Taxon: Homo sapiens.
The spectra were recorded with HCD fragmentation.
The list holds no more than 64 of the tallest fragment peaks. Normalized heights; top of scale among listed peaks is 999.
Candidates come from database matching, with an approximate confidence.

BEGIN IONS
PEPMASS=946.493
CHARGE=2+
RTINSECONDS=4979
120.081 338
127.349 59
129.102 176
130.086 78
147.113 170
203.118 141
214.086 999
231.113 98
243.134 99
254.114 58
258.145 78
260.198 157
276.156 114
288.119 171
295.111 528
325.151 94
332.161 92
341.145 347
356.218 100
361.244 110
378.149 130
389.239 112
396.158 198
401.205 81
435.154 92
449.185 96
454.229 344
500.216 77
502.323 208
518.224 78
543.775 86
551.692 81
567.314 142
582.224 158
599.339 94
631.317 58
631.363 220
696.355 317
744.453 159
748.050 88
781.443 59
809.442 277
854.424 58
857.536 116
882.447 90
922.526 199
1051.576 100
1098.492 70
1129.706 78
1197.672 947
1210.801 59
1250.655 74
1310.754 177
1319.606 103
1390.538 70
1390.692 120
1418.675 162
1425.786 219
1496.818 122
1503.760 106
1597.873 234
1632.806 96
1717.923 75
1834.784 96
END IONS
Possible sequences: {"FM[Oxidation]TADLPNELIELLEK": "99%"}
Molecular formula: C85H138N18O28S | Calculated mass: 1890.9649 Da | Bonds covered: 12 of 15 | Precursor neutral mass: 1890.971 Da | Order not shown by the fragments: F1-M2, P7-E9
Assigned peaks: imm(F) (120.08), y1-H2O (129.10), y1-NH3 (130.09), y1 (147.11), b2-CH4SO (231.11), int EL (243.13), y2-H2O (258.15), y2 (276.16), int TAD (288.12), b2 (295.11), b3-CH4SO (332.16), int PNE (341.15), int ELI (356.22), b3-H2O (378.15), y3 (389.24), b3 (396.16), int TADL (401.21), int M[Oxidation]TAD (435.15), b4-H2O (449.19), int LPNE (454.23), y4 (502.32), b5-CH4SO (518.22), int PNELI (567.31), b5 (582.22), y10^2 (599.34), y5 (631.36), int PNELIE (696.36), y6 (744.45), y7 (857.54), y10 (1197.67), y11 (1310.75), y12 (1425.79), y13 (1496.82), y14 (1597.87)